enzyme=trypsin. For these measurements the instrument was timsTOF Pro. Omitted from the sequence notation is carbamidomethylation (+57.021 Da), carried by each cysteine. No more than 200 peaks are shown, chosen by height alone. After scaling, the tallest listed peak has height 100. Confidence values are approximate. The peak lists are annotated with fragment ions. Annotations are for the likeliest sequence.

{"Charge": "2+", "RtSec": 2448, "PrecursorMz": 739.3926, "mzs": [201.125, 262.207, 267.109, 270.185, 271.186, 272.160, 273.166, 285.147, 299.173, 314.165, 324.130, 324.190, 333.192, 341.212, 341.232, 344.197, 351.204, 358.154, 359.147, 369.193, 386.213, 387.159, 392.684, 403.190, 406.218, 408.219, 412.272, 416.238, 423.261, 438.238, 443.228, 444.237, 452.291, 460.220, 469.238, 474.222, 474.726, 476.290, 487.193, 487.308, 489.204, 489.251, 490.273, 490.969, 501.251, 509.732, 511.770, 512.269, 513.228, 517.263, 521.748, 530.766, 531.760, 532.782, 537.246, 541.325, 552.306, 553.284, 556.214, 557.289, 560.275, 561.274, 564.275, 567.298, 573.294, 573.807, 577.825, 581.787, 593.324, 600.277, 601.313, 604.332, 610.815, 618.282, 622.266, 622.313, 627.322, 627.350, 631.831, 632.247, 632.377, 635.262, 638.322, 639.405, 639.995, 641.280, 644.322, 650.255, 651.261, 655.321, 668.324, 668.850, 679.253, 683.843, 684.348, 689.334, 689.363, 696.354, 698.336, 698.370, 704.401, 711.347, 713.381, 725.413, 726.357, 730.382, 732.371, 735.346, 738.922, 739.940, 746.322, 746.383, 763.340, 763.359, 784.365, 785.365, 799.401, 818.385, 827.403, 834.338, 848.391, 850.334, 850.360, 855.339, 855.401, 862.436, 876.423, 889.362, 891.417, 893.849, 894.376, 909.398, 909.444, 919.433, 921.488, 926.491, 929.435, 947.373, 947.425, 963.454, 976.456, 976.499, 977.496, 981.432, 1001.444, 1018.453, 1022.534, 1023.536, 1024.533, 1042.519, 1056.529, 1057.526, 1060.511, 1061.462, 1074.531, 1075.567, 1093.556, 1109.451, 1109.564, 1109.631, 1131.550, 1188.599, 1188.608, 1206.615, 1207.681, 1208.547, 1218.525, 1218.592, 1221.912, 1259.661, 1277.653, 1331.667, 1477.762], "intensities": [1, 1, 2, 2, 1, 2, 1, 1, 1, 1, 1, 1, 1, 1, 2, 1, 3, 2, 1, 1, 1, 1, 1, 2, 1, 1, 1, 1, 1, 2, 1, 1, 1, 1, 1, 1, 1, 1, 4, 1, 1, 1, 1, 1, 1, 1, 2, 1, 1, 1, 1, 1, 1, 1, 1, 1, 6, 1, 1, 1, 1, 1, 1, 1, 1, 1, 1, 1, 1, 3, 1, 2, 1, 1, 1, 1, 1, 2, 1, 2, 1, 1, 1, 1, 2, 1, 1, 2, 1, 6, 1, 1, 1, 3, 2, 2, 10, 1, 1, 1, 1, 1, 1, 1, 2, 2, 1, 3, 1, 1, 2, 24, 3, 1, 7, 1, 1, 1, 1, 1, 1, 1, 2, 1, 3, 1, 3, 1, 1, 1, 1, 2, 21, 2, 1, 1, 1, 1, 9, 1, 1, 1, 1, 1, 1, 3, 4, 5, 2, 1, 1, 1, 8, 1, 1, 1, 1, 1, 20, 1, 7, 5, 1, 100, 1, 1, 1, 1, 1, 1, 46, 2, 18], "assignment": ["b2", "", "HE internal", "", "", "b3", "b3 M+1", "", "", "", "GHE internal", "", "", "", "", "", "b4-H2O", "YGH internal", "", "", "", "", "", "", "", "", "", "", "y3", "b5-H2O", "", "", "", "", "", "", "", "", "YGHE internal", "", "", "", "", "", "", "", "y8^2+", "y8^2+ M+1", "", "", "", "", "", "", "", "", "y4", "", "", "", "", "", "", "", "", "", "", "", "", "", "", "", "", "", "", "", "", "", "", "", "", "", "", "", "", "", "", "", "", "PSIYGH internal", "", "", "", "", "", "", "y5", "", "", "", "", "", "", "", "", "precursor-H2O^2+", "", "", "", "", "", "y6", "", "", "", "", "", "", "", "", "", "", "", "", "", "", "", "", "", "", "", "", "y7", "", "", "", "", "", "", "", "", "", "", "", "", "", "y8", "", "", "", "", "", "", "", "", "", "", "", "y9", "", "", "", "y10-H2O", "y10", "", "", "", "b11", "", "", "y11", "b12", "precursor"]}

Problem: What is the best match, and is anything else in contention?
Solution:
- SIAPSIYGHEYIK (almost certain, 99%)

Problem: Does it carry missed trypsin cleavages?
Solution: Count: 0.